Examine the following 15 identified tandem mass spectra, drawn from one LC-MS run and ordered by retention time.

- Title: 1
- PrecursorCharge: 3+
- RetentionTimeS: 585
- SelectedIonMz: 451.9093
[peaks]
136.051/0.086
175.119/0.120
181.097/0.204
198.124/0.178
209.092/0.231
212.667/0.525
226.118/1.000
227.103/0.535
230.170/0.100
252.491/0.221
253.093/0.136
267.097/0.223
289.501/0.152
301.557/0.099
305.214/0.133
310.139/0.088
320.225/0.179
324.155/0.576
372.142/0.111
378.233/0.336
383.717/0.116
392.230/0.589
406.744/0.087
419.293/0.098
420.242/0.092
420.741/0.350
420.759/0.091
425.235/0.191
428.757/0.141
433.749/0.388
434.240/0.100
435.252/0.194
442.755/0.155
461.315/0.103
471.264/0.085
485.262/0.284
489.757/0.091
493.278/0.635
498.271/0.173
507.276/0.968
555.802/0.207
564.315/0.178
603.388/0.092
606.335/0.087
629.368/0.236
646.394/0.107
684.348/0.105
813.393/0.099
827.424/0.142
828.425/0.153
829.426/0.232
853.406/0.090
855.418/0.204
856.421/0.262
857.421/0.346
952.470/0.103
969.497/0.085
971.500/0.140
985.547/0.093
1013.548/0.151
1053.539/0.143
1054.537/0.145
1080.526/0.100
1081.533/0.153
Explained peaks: 226.118 is y2-18; 227.103 is y2-17; 305.214 is whole tag; 324.155 is y3-17; 383.717 is b4-17(2+); 392.230 is b4(2+); 433.749 is b5-18(2+); 434.240 is b5-17(2+); 442.755 is b5(2+); 461.315 is b1; 498.271 is b6-18(2+); 507.276 is b6(2+); 555.802 is b7(2+); 629.368 is b3-17; 646.394 is b3; 985.547 is a6; 1013.548 is b6
Candidates, best first:
1. (+304.21)-RQGHTEPQP (99%)
Protein match: Cytosolic acyl coenzyme A thioester hydrolase (Acot7, Q64559); Location: 373-381; Neutral mass: 1352.706 Da; Residues whose order the peaks leave open: Q2-G3, Q8-P9

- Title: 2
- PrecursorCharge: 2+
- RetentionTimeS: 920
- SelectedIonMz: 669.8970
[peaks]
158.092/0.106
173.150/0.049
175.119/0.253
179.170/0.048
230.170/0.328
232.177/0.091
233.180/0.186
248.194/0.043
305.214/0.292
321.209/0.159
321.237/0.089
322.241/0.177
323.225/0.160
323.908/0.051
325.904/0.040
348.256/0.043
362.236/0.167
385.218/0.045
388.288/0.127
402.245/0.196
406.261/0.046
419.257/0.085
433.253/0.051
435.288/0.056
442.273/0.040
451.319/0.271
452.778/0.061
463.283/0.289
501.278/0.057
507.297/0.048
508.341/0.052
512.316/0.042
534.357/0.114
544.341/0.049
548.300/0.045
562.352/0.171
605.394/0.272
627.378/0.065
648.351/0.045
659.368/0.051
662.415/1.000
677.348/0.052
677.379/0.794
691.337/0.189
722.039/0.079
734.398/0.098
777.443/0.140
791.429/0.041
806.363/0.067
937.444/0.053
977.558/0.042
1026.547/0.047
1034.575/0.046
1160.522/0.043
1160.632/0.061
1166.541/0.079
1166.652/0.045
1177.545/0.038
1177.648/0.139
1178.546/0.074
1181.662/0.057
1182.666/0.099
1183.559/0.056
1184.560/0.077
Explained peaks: 305.214 is whole tag; 362.236 is b1; 435.288 is a2; 451.319 is y1; 463.283 is b2; 508.341 is y2; 534.357 is a3; 544.341 is b3-18; 562.352 is b3; 605.394 is y3; 659.368 is b4-18; 662.415 is y4; 677.379 is b4; 734.398 is b5; 777.443 is y5; 977.558 is y7
Candidates, best first:
1. (+304.21)-GTVDGPGK(+304.21) (99%)
Protein match: Double-stranded RNA-specific adenosine deaminase (Adar, P55266); Location: 1090-1097; Neutral mass: 1337.779 Da; Residues whose order the peaks leave open: none
Likely also present: (+304.21)-LDDSSDQVR [z=2] - 175.119 is y1; 402.245 is y3; 648.351 is b3; 691.337 is y6; 806.363 is y7; 937.444 is b6

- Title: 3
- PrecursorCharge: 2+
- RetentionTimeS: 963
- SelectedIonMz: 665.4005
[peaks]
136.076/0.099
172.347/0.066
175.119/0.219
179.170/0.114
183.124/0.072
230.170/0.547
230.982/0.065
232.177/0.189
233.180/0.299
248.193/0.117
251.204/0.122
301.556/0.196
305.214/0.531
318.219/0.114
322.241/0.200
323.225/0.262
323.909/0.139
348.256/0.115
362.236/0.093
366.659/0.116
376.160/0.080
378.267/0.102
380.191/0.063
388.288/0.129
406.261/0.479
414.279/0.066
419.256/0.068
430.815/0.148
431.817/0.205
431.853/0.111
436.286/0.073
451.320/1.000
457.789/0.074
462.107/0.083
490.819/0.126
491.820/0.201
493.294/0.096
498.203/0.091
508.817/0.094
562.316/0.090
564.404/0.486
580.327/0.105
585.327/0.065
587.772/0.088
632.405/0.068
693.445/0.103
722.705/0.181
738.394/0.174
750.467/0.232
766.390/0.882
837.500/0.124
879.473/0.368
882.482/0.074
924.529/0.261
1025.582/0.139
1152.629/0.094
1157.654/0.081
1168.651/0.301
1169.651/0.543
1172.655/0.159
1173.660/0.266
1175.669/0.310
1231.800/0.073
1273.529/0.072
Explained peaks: 305.214 is whole tag; 378.267 is a1; 406.261 is b1; 419.256 is y5(2+); 451.320 is y1; 493.294 is b2; 562.316 is b3-18; 564.404 is y2; 580.327 is b3; 693.445 is y3; 738.394 is a5; 750.467 is y4; 766.390 is b5; 837.500 is y5; 879.473 is b6; 924.529 is y6
Candidates, best first:
1. (+304.21)-TSSGEIK(+304.21) (90%)
Neutral mass: 1328.786 Da; Residues whose order the peaks leave open: none

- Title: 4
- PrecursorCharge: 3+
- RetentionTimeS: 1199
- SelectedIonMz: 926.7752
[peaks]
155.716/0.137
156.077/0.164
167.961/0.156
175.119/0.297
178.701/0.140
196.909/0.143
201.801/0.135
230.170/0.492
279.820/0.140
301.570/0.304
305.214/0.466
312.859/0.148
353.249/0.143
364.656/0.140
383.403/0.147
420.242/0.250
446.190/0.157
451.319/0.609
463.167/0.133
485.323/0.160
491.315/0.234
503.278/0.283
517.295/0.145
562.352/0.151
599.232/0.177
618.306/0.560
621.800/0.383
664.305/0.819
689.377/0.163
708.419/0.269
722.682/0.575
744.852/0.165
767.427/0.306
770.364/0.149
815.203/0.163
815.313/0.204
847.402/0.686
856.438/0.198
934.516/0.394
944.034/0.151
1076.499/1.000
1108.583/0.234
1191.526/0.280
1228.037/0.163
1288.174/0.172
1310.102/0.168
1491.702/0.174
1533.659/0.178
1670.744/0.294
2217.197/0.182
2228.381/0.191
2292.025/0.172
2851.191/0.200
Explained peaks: 305.214 is whole tag; 451.319 is y1; 491.315 is b2; 562.352 is y2-17; 621.800 is b8(2+); 708.419 is y3; 856.438 is b5; 934.516 is y5; 1108.583 is y7; 1670.744 is b12
Candidates, best first:
1. (+304.21)-SVYSDRDDESPDSSPEEQK(+304.21) (90%)
Neutral mass: 2777.304 Da; Residues whose order the peaks leave open: S1-V2, Y3-D5, R6-D8, E9-D12, P15-E16, E17-Q18

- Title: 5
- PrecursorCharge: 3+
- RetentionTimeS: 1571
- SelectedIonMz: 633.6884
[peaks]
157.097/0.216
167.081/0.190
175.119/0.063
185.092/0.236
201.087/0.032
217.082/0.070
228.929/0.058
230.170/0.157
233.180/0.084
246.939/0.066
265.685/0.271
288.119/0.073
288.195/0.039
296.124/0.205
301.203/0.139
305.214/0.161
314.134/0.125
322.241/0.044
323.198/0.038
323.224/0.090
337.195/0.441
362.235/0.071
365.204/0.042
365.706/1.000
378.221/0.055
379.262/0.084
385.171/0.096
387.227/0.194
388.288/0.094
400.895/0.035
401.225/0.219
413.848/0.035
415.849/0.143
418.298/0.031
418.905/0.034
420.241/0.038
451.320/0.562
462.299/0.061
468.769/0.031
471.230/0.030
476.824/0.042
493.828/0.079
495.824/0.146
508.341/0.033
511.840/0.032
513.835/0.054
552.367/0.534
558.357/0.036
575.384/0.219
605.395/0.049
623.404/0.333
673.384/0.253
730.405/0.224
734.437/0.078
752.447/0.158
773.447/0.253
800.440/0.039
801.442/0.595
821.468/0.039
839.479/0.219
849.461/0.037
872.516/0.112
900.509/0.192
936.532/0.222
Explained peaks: 288.119 is internal SEA; 296.124 is internal PSE-18; 305.214 is whole tag; 314.134 is internal PSE; 362.235 is b1; 385.171 is internal PSEA; 420.241 is y5(2+); 451.320 is y1; 468.769 is y6(2+); 552.367 is y2; 558.357 is b3-64; 605.395 is y3-18; 623.404 is y3; 734.437 is y4-18; 752.447 is y4; 821.468 is y5-18; 839.479 is y5; 936.532 is y6
Candidates, best first:
1. (+304.21)-GM(+15.99)LNGAVPSEATK(+304.21) (99%)
Protein match: Isoform 2 of Sodium- and chloride-dependent glycine transporter 1 (Slc6a9, P28572-1); Location: 8-20; Neutral mass: 1898.043 Da; Residues whose order the peaks leave open: M2-V7

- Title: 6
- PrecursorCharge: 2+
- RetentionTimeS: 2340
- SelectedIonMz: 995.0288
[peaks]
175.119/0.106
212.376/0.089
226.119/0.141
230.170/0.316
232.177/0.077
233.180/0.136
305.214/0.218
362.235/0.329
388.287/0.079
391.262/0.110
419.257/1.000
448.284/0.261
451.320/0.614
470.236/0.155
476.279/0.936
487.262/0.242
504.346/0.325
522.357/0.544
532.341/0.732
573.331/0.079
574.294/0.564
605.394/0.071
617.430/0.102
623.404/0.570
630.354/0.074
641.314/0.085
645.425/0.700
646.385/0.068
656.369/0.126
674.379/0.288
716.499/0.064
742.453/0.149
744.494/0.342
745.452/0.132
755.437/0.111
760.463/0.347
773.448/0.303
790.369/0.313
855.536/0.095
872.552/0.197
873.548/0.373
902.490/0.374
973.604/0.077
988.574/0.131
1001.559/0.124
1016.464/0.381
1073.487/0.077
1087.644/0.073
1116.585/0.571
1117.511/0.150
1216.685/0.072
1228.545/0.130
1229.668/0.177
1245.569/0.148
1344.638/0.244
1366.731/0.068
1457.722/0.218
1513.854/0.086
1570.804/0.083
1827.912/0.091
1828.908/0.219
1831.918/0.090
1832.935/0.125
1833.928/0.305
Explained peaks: 175.119 is y1; 226.119 is internal PQ; 305.214 is whole tag; 391.262 is a1; 419.257 is b1; 470.236 is y4-17; 487.262 is y4; 504.346 is a2; 532.341 is b2; 574.294 is y5; 617.430 is a3; 645.425 is b3; 716.499 is a4; 744.494 is b4; 790.369 is y7; 872.552 is b5; 973.604 is b6; 1016.464 is y9; 1117.511 is y10; 1228.545 is y11-17; 1245.569 is y11; 1344.638 is y12; 1457.722 is y13; 1570.804 is y14
Candidates, best first:
1. (+304.21)-NILVQTPESESPQSR (99%)
Protein match: E3 ubiquitin-protein ligase TRIM9 (Trim9, Q91ZY8); Location: 36-50; Neutral mass: 1988.043 Da; Residues whose order the peaks leave open: P7-E8, S9-E10, P12-S14

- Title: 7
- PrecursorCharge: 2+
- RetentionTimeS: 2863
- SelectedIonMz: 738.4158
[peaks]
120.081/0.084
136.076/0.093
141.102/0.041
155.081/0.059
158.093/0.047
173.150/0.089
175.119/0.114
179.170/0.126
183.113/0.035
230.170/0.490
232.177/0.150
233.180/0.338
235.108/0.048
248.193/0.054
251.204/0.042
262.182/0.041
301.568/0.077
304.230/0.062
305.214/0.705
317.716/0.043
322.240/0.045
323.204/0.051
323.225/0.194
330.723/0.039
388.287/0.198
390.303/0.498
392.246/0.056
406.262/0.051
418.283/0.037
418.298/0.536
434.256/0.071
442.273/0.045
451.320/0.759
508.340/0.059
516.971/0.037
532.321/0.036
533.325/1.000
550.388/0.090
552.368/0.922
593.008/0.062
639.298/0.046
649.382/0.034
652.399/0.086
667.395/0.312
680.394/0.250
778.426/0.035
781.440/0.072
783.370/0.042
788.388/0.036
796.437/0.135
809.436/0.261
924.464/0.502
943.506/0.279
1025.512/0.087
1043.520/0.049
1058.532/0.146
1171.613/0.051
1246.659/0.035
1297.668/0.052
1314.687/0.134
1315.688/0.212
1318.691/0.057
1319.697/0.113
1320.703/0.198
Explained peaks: 120.081 is immonium F; 305.214 is whole tag; 390.303 is a1; 418.298 is b1; 451.320 is y1; 533.325 is b2; 552.368 is y2; 649.382 is y3-18; 652.399 is a3; 667.395 is y3; 680.394 is b3; 778.426 is y4-18; 781.440 is a4; 796.437 is y4; 809.436 is b4; 924.464 is b5; 943.506 is y5; 1025.512 is b6; 1058.532 is y6
Candidates, best first:
1. (+304.21)-LDFEDTK(+304.21) (99%)
Protein match: Protocadherin gamma-C3 (Pcdhgc3, I6LBX8); Location: 310-316; Neutral mass: 1474.817 Da; Residues whose order the peaks leave open: none

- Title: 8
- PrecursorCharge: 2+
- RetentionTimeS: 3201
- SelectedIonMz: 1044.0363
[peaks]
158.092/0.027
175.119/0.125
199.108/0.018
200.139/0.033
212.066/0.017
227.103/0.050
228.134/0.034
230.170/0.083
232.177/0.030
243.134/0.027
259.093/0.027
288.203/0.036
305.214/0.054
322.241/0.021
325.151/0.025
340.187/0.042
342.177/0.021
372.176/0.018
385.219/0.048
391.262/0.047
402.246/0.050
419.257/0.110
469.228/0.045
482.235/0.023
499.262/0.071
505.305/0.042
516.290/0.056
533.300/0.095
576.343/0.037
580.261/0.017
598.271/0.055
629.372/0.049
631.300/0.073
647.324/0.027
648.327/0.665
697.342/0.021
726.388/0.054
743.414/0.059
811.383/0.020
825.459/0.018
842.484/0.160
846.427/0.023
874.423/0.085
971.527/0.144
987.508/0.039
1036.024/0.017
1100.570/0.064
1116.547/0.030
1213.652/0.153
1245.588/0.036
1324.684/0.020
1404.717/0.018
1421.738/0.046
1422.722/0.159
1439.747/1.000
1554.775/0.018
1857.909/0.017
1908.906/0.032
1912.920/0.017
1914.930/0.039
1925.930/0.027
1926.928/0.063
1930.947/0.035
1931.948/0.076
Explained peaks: 158.092 is y1-17; 175.119 is y1; 199.108 is internal PE-28; 200.139 is internal NL-28; 227.103 is internal PE; 228.134 is internal NL; 243.134 is internal EL; 259.093 is internal EE; 288.203 is y2; 305.214 is whole tag; 340.187 is internal PEL; 342.177 is internal NLN; 372.176 is internal ELE; 385.219 is y3-17; 391.262 is a1; 402.246 is y3; 419.257 is b1; 469.228 is internal PELE; 499.262 is y4-17; 505.305 is a2; 516.290 is y4; 533.300 is b2; 598.271 is internal PELEE; 629.372 is y5; 631.300 is b3-17; 648.327 is b3; 697.342 is internal PELEEV; 726.388 is y6-17; 743.414 is y6; 825.459 is y7-17; 842.484 is y7; 846.427 is a5; 874.423 is b5; 971.527 is y8; 987.508 is b6; 1100.570 is y9; 1116.547 is b7; 1213.652 is y10; 1245.588 is b8; 1324.684 is y11-18; 1421.738 is y12-18; 1422.722 is y12-17; 1439.747 is y12; 1554.775 is y13
Candidates, best first:
1. (+304.21)-NNDPELEEVNLNNIR (99%)
Protein match: Tropomodulin-1 (Tmod1, P70567); Location: 192-206; Neutral mass: 2086.058 Da; Residues whose order the peaks leave open: P4-E5

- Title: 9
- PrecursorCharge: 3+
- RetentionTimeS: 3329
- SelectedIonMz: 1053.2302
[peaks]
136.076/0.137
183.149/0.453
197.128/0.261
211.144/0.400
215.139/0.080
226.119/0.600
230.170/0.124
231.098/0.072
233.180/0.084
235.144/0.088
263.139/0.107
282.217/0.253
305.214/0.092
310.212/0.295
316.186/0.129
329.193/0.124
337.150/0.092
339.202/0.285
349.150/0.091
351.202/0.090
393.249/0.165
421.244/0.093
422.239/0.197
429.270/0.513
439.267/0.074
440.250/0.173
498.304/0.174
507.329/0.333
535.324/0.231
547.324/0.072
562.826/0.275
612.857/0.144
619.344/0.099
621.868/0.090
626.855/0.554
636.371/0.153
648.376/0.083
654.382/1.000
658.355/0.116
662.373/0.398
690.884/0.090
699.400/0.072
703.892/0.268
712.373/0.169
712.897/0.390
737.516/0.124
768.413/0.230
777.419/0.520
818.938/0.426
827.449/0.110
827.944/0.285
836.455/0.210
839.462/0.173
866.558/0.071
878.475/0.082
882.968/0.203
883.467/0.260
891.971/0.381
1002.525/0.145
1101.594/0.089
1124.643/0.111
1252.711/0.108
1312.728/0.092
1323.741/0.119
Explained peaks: 136.076 is immonium Y; 305.214 is whole tag; 310.212 is internal PIV; 339.202 is internal QPI; 440.250 is internal TQPI; 498.304 is b3(2+); 562.826 is b4(2+); 626.855 is b5(2+); 662.373 is b6(2+); 703.892 is b7-18(2+); 712.897 is b7(2+); 737.516 is b1; 768.413 is b8-18(2+); 777.419 is b8(2+); 818.938 is b9-18(2+); 827.944 is b9(2+); 866.558 is b2; 882.968 is b10-18(2+); 883.467 is b10-18(2+) 13C; 891.971 is b10(2+); 1124.643 is b4; 1252.711 is b5; 1323.741 is b6
Candidates, best first:
1. (+304.21)-K(+304.21)EEEQATETQPIVYAPISASSASI (90%)
Protein match: Clathrin heavy chain (Cltc, A0ABK0LMT5); Location: 1628-1651; Neutral mass: 3156.669 Da; Residues whose order the peaks leave open: P11-I24

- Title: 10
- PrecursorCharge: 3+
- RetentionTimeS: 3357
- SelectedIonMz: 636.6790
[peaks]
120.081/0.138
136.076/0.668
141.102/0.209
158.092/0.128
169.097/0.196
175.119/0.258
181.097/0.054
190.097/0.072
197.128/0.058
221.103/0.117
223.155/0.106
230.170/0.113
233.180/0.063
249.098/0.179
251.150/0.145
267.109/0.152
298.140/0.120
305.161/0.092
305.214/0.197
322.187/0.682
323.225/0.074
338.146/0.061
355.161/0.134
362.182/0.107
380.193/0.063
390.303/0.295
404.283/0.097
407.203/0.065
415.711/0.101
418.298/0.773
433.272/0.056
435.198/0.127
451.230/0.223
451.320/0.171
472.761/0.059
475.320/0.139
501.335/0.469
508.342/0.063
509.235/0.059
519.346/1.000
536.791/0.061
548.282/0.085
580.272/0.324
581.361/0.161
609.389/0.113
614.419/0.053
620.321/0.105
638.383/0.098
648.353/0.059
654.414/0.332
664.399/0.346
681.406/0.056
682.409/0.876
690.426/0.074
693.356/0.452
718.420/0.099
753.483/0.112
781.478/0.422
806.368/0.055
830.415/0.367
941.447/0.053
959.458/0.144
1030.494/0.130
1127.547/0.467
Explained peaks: 120.081 is immonium F; 136.076 is immonium Y; 141.102 is internal PA-28; 158.092 is y1-17; 169.097 is internal PA; 175.119 is y1; 197.128 is internal VP; 223.155 is internal HL-28; 249.098 is internal EH-18; 251.150 is internal HL; 267.109 is internal EH; 298.140 is internal PAE; 305.161 is y2-17; 305.214 is whole tag; 322.187 is y2; 338.146 is internal AEH; 362.182 is internal EHL-18; 380.193 is internal EHL; 390.303 is a1; 415.711 is y6(2+); 418.298 is b1; 435.198 is internal PAEH; 451.230 is y3; 501.335 is b2-18; 509.235 is internal EHLE; 519.346 is b2; 548.282 is internal PAEHL; 580.272 is y4; 654.414 is a3; 664.399 is b3-18; 682.409 is b3; 693.356 is y5; 753.483 is a4; 781.478 is b4; 830.415 is y6; 941.447 is y7-18; 959.458 is y7; 1030.494 is y8; 1127.547 is y9
Candidates, best first:
1. (+304.21)-ITYVPAEHLEEFR (99%)
Protein match: Multiple PDZ domain protein (Mpdz, O55164); Location: 1073-1085; Neutral mass: 1907.015 Da; Residues whose order the peaks leave open: none

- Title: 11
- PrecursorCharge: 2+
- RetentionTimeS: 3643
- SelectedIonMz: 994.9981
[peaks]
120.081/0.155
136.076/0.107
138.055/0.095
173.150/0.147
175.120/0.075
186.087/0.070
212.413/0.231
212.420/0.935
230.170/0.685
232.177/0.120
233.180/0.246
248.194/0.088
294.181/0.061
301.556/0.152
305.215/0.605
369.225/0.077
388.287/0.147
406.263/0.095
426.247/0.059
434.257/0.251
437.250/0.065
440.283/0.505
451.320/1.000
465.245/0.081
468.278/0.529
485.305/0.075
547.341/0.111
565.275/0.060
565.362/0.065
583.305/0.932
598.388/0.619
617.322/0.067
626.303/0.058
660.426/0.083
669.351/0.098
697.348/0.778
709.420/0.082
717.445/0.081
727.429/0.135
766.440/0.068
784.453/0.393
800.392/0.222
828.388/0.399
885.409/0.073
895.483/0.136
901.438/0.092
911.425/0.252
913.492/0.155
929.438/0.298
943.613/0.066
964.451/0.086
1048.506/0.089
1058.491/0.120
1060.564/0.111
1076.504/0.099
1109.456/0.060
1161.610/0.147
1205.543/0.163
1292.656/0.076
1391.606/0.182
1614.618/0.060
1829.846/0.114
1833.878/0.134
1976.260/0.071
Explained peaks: 120.081 is immonium F; 136.076 is immonium Y; 305.215 is whole tag; 440.283 is a1; 451.320 is y1; 468.278 is b1; 583.305 is b2; 598.388 is y2; 669.351 is a3; 697.348 is b3; 709.420 is y3-18; 727.429 is y3; 766.440 is y4-18; 784.453 is y4; 800.392 is a4; 828.388 is b4; 895.483 is y5-18; 901.438 is a5; 911.425 is b5-18; 913.492 is y5; 929.438 is b5; 1048.506 is a6; 1058.491 is b6-18; 1060.564 is y6; 1076.504 is b6; 1161.610 is y7; 1205.543 is b7; 1292.656 is y8; 1391.606 is b9
Candidates, best first:
1. (+304.21)-YDNMTFEGEFK(+304.21) (99%)
Protein match: MORN repeat-containing protein 4 (Morn4, Q5BJS9); Location: 80-90; Neutral mass: 1987.982 Da; Residues whose order the peaks leave open: none

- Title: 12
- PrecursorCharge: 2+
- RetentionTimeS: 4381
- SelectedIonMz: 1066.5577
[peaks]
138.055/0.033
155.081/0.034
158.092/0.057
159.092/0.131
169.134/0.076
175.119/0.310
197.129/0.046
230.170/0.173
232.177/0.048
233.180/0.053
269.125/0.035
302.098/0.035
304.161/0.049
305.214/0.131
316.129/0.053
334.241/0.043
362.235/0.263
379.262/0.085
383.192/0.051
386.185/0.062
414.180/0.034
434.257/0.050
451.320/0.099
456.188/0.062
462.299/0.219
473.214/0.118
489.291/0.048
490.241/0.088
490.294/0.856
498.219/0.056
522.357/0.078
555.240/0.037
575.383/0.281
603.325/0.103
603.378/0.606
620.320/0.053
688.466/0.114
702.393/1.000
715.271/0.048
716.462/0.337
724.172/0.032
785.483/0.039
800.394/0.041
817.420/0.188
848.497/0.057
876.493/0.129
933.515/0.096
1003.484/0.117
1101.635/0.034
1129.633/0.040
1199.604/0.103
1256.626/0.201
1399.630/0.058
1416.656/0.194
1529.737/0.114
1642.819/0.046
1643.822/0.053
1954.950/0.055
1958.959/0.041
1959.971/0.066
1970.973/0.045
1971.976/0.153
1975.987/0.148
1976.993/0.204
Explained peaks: 155.081 is internal GP; 158.092 is y1-17; 159.092 is immonium W; 169.134 is internal PV-28; 175.119 is y1; 197.129 is internal PV; 302.098 is internal GED; 304.161 is y2; 305.214 is whole tag; 316.129 is internal WE; 334.241 is a1; 362.235 is b1; 383.192 is internal PVGE; 414.180 is internal C(+57.02)GPV; 462.299 is a2; 473.214 is y3-17; 490.241 is y3; 490.294 is b2; 498.219 is internal PVGED; 575.383 is a3; 603.325 is y4; 603.378 is b3; 688.466 is a4; 702.393 is y5; 716.462 is b4; 800.394 is y6-17; 817.420 is y6; 848.497 is a5; 876.493 is b5; 933.515 is b6; 1003.484 is y8; 1101.635 is a8; 1129.633 is b8; 1199.604 is y10; 1256.626 is y11; 1399.630 is y12-17; 1416.656 is y12; 1529.737 is y13; 1642.819 is y14; 1643.822 is y14 13C
Candidates, best first:
1. (+304.21)-GQLIC(+57.02)GPVGEDVLWER (99%)
Neutral mass: 2131.101 Da; Residues whose order the peaks leave open: P7-V8, G9-E10

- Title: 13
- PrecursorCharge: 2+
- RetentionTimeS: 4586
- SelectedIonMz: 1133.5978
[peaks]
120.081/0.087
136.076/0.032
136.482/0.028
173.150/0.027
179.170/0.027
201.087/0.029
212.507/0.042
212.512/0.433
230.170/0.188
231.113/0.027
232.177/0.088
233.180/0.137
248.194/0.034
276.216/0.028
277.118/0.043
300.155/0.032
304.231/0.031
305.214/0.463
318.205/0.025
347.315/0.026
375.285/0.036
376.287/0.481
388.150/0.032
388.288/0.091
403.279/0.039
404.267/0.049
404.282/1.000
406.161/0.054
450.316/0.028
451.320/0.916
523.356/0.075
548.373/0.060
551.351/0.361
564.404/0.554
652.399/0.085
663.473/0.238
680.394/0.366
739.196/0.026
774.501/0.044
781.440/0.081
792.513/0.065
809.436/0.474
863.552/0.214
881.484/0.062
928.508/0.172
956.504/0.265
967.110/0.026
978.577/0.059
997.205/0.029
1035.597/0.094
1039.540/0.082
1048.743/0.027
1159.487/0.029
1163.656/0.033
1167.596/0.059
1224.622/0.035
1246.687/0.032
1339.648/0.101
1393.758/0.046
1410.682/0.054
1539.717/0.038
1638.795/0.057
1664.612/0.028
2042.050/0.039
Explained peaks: 120.081 is immonium F; 201.087 is internal AE; 277.118 is internal FE; 300.155 is internal AEV; 305.214 is whole tag; 376.287 is a1; 388.150 is internal FEE-18; 404.282 is b1; 406.161 is internal FEE; 451.320 is y1; 523.356 is a2; 551.351 is b2; 564.404 is y2; 652.399 is a3; 663.473 is y3; 680.394 is b3; 774.501 is y4-18; 781.440 is a4; 792.513 is y4; 809.436 is b4; 863.552 is y5; 928.508 is a5; 956.504 is b5; 978.577 is y6; 1035.597 is y7; 1039.540 is b6-64; 1163.656 is y8; 1167.596 is b7-64; 1224.622 is b8-64; 1246.687 is y9-64; 1339.648 is b9-64; 1393.758 is y10-64; 1410.682 is b10-64; 1539.717 is b11-64; 1638.795 is b12-64
Candidates, best first:
1. (+304.21)-VFEEFM(+15.99)QGDAEVLK(+304.21) (99%)
Protein match: Inositol-trisphosphate 3-kinase A (Itpka, P17105); Location: 356-369; Neutral mass: 2265.181 Da; Residues whose order the peaks leave open: none

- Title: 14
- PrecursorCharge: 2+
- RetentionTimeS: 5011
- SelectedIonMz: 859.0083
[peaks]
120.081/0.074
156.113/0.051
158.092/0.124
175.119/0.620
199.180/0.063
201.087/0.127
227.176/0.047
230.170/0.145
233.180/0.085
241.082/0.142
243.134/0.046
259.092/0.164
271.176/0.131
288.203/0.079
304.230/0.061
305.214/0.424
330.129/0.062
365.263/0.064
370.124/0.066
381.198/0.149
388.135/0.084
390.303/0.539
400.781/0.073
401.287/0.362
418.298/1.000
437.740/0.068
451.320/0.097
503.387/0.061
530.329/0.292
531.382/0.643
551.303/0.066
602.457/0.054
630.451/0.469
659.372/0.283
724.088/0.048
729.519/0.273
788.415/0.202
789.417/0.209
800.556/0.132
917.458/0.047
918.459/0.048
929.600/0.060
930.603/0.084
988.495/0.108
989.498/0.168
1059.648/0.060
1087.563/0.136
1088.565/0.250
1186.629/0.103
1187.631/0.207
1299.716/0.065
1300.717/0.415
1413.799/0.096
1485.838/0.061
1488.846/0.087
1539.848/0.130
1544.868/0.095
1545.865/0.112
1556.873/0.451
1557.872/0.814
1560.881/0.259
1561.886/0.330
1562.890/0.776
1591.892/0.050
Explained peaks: 158.092 is y1-17; 175.119 is y1; 199.180 is internal LL-28; 201.087 is internal AE; 227.176 is internal LL; 241.082 is internal EE-18; 243.134 is internal EL; 259.092 is internal EE; 271.176 is y2-17; 288.203 is y2; 305.214 is whole tag; 330.129 is internal AEE; 370.124 is internal EEE-18; 388.135 is internal EEE; 390.303 is a1; 401.287 is y3; 418.298 is b1; 503.387 is a2; 530.329 is y4; 531.382 is b2; 602.457 is a3; 630.451 is b3; 659.372 is y5; 729.519 is b4; 788.415 is y6; 800.556 is b5; 917.458 is y7; 918.459 is y7 13C; 929.600 is b6; 988.495 is y8; 1087.563 is y9; 1186.629 is y10; 1299.716 is y11
Candidates, best first:
1. (+304.21)-LLVVAEEEELLR (99%)
Protein match: Microtubule crosslinking factor 1 (Mtcl1, A0A8I6AVZ7); Location: 319-330; Neutral mass: 1716.002 Da; Residues whose order the peaks leave open: none

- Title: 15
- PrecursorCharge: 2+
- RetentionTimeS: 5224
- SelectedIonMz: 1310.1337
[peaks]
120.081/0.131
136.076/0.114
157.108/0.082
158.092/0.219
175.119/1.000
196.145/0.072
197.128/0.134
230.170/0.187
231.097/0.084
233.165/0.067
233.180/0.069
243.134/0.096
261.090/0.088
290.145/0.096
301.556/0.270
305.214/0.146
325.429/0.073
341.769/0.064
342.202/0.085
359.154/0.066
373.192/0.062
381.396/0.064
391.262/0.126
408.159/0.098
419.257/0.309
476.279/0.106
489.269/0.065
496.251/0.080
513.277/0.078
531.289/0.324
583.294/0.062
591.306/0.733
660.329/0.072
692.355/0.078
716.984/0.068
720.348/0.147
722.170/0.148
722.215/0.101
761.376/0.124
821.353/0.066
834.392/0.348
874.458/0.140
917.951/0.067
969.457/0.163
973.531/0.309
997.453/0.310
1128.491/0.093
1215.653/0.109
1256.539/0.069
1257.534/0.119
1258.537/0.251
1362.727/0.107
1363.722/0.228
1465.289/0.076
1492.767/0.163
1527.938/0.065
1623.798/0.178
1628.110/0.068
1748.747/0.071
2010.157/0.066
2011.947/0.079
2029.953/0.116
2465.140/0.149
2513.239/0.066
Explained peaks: 120.081 is immonium F; 136.076 is immonium Y; 157.108 is y1-18; 158.092 is y1-17; 175.119 is y1; 231.097 is internal TE; 243.134 is internal LE; 261.090 is internal ME; 290.145 is y2; 305.214 is whole tag; 342.202 is internal LEV; 359.154 is internal TEQ; 391.262 is a1; 408.159 is internal MEF; 419.257 is b1; 476.279 is b2; 489.269 is internal FLEV; 513.277 is y4-18; 531.289 is y4; 591.306 is b3; 660.329 is y5; 692.355 is a4; 720.348 is b4; 761.376 is y6; 834.392 is b5; 874.458 is y7; 969.457 is a6; 973.531 is y8; 997.453 is b6; 1128.491 is b7; 1215.653 is y10; 1257.534 is b8; 1362.727 is y11; 2011.947 is y16-17
Candidates, best first:
1. (+304.21)-NGDENYMEFLEVLTEQLDR (99%)
Protein match: Solute carrier family 12 member 5 (Slc12a5, Q63633); Location: 1105-1123; Neutral mass: 2618.253 Da; Residues whose order the peaks leave open: L10-E11, Q16-L17

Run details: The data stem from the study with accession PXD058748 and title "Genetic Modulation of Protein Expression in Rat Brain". Material from Rattus norvegicus was analysed. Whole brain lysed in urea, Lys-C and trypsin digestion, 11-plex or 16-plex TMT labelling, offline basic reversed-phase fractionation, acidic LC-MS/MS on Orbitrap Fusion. Conditions of this sample: material: whole brain. Proteins were proteolysed with trypsin. Run on Orbitrap Fusion, fragmented with HCD.